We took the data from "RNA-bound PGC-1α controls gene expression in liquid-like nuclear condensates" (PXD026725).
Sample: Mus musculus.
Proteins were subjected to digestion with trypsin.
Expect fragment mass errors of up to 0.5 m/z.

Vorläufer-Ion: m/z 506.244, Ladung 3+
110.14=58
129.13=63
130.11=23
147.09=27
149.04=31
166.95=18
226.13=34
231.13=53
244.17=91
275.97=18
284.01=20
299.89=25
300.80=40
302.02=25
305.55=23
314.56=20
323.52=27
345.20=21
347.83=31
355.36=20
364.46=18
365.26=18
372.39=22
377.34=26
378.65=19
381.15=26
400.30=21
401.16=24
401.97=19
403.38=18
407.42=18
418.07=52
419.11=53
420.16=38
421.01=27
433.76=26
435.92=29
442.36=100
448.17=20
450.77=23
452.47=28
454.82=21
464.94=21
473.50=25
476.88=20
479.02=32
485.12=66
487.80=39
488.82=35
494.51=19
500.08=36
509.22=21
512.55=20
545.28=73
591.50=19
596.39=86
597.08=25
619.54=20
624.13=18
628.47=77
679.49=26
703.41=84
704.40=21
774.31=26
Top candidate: SRGEDTGASM(+15.99)KHPK
Certainty: 99%
Alternative assignments: none
Modified residues: oxidation on M10; Formula: C60H101N21O23S; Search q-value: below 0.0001; Protein: Nuclear speckle splicing regulatory protein 1 (Nsrp1, Q5NCR9); Protein positions: 267-280; Precursor neutral mass: 1515.710 Da
Peak identities: y(2) or b(2) at 244.17, b(7) at 703.41, b(5) at 545.28, y(1)-H2O at 129.13, imm H at 110.14, y(2)-H2O or b(2)-H2O at 226.13, y(1) at 147.09, y(3) at 381.15, b(8) at 774.31, y(6) 2+ at 372.39, b(7) M+1 at 704.40, y(4) at 509.22